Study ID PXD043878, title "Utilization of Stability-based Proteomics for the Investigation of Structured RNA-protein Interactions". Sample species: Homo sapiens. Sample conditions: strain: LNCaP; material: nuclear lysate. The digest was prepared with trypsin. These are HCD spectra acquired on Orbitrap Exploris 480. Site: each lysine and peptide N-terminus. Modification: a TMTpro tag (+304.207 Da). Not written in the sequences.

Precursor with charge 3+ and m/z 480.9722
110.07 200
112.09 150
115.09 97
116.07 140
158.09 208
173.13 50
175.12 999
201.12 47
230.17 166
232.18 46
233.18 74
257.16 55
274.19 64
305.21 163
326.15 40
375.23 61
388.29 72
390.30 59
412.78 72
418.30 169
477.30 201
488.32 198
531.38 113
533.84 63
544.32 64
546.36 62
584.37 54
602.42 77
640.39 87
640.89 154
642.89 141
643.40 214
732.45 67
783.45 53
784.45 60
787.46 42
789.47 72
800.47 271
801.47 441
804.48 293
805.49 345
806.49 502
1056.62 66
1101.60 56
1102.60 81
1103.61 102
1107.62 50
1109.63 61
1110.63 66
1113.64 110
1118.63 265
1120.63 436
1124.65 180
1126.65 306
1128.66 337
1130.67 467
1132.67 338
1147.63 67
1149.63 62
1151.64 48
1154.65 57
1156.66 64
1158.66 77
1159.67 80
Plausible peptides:
#1 SKEITVR (prob. 99%)
Mods: only the fixed ones
Formula: C51[13C]14H115N13[15N]4O18
Precursor mass error: -0.7 ppm
Share of listed intensity explained: 23%
Bond coverage: 5 of 6
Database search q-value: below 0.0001
Protein: Probable ATP-dependent RNA helicase DDX5 (DDX5, P17844)
Neutral mass: 1439.895 Da
Order taken from the database: S1-K2
Matched peaks: 175.12 is y_1 +R | 274.19 is y_2 +V | 375.23 is y_3 +T | 488.32 is y_4 +I | 412.78 is b_2++ +SK | 477.30 is b_3++ +E | 533.84 is b_4++ +I | 584.37 is b_5++ +T | 158.09 is y_1-NH3 | 257.16 is y_2-NH3 | 112.09 is immonium R-NH3 | 305.21 is whole tag